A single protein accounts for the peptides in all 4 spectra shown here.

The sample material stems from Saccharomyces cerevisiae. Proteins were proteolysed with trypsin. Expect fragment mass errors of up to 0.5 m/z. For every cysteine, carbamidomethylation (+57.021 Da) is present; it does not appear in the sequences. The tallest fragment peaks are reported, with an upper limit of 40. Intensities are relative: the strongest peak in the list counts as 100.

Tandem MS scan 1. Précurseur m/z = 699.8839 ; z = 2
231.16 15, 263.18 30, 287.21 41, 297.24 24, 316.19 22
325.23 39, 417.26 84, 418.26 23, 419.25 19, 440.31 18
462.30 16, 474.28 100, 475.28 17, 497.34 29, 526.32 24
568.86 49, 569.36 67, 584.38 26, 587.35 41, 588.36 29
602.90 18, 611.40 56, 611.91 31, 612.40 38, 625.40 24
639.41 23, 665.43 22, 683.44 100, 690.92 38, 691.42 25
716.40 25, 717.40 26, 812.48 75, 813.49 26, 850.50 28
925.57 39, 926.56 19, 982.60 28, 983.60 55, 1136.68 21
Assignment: TGKPLSVELGPGLM, probability 0.99
Ions assigned: [(263.18, "y2"), (287.21, "b3"), (417.26, "y4"), (418.26, "y4 iso1"), (474.28, "y5"), (475.28, "y5 iso1"), (497.34, "b5"), (568.86, "b12^2+"), (569.36, "y6-H2O"), (584.38, "b6"), (587.35, "y6"), (625.40, "b13^2+"), (665.43, "b7-H2O"), (683.44, "b7"), (690.92, "prec-H2O^2+"), (716.40, "y7"), (812.48, "b8"), (813.49, "b8 iso1"), (925.57, "b9"), (926.56, "b9 iso1"), (982.60, "b10"), (1136.68, "b12")]

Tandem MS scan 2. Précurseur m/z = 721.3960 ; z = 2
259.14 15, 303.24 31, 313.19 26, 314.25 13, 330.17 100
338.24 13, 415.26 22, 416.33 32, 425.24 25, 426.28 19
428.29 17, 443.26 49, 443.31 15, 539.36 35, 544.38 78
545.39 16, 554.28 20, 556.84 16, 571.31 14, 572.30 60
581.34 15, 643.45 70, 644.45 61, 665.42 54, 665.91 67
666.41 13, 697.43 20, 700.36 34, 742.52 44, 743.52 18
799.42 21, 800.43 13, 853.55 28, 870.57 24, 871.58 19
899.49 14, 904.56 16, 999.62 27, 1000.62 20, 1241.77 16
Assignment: AEELEQVVQLVGK, probability 0.99
Ions assigned: [(303.24, "y3"), (330.17, "b3"), (415.26, "a4"), (416.33, "y4"), (425.24, "b4-H2O"), (443.26, "b4"), (544.38, "y5"), (545.39, "y5 iso1"), (554.28, "b5-H2O"), (556.84, "y10^2+"), (572.30, "b5"), (643.45, "y6"), (700.36, "b6"), (742.52, "y7"), (743.52, "y7 iso1"), (799.42, "b7"), (800.43, "b7 iso1"), (853.55, "y8-NH3"), (870.57, "y8"), (999.62, "y9"), (1000.62, "y9 iso1"), (1241.77, "y11")]

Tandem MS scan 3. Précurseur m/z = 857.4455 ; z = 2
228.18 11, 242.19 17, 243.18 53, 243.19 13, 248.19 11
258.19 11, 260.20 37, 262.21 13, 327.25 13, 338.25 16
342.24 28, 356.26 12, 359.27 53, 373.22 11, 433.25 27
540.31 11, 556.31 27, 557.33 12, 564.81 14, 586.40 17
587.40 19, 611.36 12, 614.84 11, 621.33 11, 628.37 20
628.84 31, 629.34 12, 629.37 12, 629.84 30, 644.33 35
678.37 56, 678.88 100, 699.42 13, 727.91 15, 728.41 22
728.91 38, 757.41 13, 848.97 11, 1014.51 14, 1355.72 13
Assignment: EILSNAEELEQVVQL, probability 0.99
Ions assigned: [(242.19, "y2-H2O"), (243.18, "b2"), (260.20, "y2"), (338.25, "b3-H2O"), (342.24, "y3-NH3"), (356.26, "b3"), (359.27, "y3"), (540.31, "b5-NH3"), (557.33, "b5"), (586.40, "y5"), (611.36, "b6-NH3"), (628.37, "b6"), (757.41, "b7"), (1355.72, "b12")]

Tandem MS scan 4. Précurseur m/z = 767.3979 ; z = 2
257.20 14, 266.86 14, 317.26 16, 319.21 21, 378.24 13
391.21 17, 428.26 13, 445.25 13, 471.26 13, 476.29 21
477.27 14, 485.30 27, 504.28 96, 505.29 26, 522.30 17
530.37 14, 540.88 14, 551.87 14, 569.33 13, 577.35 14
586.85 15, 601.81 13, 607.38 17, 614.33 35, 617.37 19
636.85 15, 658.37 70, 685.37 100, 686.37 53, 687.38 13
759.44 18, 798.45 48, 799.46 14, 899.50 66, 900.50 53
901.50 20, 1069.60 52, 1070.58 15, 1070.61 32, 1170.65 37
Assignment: SIYTGITLAEYFR, probability 0.99
Ions assigned: [(485.30, "y3"), (504.28, "b5-H2O"), (505.29, "b5-H2O iso1"), (522.30, "b5"), (607.38, "a6"), (614.33, "y4"), (617.37, "b6-H2O"), (658.37, "y11-H2O^2+"), (685.37, "y5"), (686.37, "y5 iso1"), (798.45, "y6"), (799.46, "y6 iso1"), (899.50, "y7"), (1069.60, "y9"), (1070.58, "y9 iso1"), (1170.65, "y10")]

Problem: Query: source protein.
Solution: V-type proton ATPase catalytic subunit A (VMA1, P17255).

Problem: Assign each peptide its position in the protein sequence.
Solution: TGKPLSVELGPGLM (89-102), SIYTGITLAEYFR (787-799), EILSNAEELEQVVQL (942-956), AEELEQVVQLVGK (947-959).

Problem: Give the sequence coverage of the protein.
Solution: 4% of the sequence (45 out of 1071 residues).